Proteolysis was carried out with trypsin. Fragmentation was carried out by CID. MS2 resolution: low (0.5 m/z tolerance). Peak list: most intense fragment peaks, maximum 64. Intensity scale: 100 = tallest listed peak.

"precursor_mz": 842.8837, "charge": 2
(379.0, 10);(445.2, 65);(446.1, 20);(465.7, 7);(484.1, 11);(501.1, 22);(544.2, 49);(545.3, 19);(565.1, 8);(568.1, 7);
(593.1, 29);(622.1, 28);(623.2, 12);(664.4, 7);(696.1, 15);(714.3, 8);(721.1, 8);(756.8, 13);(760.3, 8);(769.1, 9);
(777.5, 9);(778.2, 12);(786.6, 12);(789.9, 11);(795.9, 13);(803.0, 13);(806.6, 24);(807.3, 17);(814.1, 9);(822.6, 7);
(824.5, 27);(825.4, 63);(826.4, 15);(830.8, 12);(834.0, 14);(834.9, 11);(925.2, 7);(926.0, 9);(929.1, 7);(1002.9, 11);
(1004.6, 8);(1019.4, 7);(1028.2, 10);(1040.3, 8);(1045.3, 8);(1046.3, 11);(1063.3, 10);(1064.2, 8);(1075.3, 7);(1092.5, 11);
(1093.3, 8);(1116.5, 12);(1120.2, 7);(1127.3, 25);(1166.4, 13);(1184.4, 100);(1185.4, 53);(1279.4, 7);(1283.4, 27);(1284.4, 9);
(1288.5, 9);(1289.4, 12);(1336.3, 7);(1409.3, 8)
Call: ATNDVGSDTCVGSVTMK
P(correct): 90%
Mods: none | Formula: C66H113N19O28S2 | Explained intensity: 42% | Bond coverage: 10 of 16 | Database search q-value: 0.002 | Observed mass: 1683.753 Da | Residues the ladder does not order: A1-T2, N3-D4, T9-C10, S13-V14, T15-K17
Peaks accounted for: 379.0 y3 | 484.1 b5-17 | 501.1 b5 | 565.1 y5 | 622.1 y6 | 623.2 y6+i | 721.1 y7 | 756.8 y15(2+) | 760.3 b8 | 834.0 prec-18(2+) | 925.2 y9 | 1040.3 y10 | 1045.3 b11-18 | 1046.3 b11-17 | 1063.3 b11 | 1064.2 b11+i | 1120.2 b12 | 1127.3 y11 | 1166.4 y12-18 | 1184.4 y12 | 1185.4 y12+i | 1283.4 y13 | 1284.4 y13+i | 1288.5 b14-18 | 1289.4 b14-17